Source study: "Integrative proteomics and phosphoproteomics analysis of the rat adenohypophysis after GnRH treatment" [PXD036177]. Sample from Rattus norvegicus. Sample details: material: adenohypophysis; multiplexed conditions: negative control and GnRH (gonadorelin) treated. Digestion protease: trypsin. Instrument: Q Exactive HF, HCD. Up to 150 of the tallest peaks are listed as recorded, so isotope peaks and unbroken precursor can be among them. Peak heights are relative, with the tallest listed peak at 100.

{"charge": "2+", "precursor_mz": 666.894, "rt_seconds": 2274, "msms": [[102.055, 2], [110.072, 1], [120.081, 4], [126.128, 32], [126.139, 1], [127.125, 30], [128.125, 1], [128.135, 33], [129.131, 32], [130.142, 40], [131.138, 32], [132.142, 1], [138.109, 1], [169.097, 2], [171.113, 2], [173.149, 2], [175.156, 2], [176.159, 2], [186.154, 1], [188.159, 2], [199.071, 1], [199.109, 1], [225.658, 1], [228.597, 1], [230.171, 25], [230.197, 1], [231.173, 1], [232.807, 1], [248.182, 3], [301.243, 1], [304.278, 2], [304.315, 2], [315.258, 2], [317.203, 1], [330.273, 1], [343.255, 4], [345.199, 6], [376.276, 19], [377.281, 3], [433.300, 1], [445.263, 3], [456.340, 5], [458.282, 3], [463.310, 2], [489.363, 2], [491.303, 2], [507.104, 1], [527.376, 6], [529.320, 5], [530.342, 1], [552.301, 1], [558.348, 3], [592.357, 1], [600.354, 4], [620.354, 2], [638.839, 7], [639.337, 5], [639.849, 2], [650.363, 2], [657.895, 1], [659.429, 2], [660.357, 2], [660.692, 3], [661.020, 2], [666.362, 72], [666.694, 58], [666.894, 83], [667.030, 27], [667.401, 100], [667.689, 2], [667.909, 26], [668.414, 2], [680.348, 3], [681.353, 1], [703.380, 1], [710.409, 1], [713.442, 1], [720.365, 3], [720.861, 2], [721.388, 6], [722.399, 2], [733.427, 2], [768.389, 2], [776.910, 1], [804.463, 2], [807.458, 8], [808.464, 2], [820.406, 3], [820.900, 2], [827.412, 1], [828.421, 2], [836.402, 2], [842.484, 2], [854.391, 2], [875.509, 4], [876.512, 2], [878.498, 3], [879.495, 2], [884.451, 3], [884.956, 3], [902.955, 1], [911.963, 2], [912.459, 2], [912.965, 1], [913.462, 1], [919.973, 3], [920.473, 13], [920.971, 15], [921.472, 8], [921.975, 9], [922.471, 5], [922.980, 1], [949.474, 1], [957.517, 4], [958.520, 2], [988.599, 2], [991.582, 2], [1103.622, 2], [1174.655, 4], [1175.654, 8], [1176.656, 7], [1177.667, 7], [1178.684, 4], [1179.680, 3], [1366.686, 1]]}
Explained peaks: 376.276 y1, 491.303 y2, 620.354 y3, 733.427 y4, 804.463 y5, 875.509 y6, 988.599 y7, 345.199 b1, 458.282 b2, 529.320 b3, 600.354 b4, 713.442 b5, 842.484 b6, 957.517 b7, 317.203 a1, 657.895 prec-H2O^2+, 666.894 prec^2+, 102.055 imm. E, 230.171 tag ion, 126.128 reporter, 127.125 reporter, 128.125 reporter, 128.135 reporter, 129.131 reporter, 130.142 reporter, 131.138 reporter, 132.142 reporter isotope, 231.173 tag ion isotope, 377.281 y1 isotope, 667.401 prec^2+ isotope, 667.909 prec^2+ 2nd isotope, 668.414 prec^2+ 3rd isotope, 876.512 y6 isotope, 958.520 b7 isotope
Peptide candidates:
1. (tmt)-DLAALEDK(tmt) | 99%
PTMs: a TMT 6/10/11-plex tag on the N-terminus and a TMT 6/10/11-plex tag on K8
Elemental formula: C53[13C]8H103N11[15N]2O19
Observed mass: 1331.773 Da
Order taken from the database: none